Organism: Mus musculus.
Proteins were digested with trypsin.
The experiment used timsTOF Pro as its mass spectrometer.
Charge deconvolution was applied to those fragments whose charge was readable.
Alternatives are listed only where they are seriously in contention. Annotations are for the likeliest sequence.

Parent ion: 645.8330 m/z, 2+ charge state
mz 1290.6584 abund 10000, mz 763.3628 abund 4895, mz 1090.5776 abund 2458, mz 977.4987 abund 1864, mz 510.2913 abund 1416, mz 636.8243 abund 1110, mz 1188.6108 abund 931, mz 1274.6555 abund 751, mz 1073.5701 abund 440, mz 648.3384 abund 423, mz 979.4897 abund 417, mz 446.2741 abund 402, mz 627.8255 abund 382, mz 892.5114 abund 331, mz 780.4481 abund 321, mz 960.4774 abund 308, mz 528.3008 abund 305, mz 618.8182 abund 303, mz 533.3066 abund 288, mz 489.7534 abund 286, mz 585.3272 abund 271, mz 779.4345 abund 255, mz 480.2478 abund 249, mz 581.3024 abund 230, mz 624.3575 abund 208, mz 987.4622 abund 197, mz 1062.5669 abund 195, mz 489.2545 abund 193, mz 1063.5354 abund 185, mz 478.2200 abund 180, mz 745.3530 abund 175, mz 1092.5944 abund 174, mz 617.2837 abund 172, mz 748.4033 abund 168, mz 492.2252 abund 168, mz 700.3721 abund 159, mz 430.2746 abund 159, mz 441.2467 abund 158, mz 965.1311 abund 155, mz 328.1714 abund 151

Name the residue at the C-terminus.
Lysine, K.

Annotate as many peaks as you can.
446.27 is y3, 533.31 is y4, 648.34 is y5, 763.36 is y6, 977.50 is y7, 489.25 is y7 2+, 1090.58 is y8, 581.30 is y9 2+, 528.30 is b4, 745.35 is y6-H2O, 960.48 is y7-NH3, 480.25 is y7-H2O 2+, 1073.57 is y8-NH3, 510.29 is b4-H2O, 636.82 is parent-H2O 2+, 1290.66 is parent

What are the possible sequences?
EALK(+86.04)DDSWLK
Est. probability: 90%
Competing matches: none close

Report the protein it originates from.
Malate dehydrogenase, cytoplasmic (Mdh1, P14152), residues 211 to 220.

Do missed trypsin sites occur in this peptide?
Zero.

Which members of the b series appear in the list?
b4.

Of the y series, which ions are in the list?
y3, y4, y5, y6, y7, y8 and y9.